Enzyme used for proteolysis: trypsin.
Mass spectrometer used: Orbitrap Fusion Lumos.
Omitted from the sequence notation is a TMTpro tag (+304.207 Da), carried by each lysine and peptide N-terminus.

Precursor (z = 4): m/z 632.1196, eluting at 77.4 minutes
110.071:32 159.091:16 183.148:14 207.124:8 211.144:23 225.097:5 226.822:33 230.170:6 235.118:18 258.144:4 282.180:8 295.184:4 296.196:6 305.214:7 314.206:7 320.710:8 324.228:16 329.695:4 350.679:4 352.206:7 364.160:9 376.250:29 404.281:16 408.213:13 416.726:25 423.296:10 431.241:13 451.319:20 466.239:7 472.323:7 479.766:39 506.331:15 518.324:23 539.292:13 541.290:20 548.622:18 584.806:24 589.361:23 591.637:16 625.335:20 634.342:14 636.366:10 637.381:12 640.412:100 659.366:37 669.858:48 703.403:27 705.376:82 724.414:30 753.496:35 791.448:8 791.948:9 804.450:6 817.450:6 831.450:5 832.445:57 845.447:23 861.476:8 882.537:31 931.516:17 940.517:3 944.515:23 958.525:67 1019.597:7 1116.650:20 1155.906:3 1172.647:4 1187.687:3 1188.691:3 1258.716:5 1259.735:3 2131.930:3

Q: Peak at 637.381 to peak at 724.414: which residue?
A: Subtraction gives 87.033, which matches the residue mass of serine (S) (87.032).

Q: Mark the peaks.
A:
- 110.071: H immonium
- 296.196: internal-IVT-H2O
- 305.214: cleaved tag
- 314.206: internal-IVT
- 324.228: internal-PLI
- 404.281: b1
- 423.296: internal-VPLI
- 431.241: y5^2+
- 451.319: y1
- 479.766: y6^2+
- 518.324: b2
- 589.361: b3
- 636.366: y9^2+
- 637.381: y3
- 703.403: b4
- 724.414: y4
- 804.450: a5
- 832.445: b5
- 861.476: y5
- 931.516: b6
- 940.517: y6-H2O
- 958.525: y6
- 1172.647: y8

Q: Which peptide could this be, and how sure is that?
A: {"VNANEVPLIVTIPHSGEK": "confident, 99%"}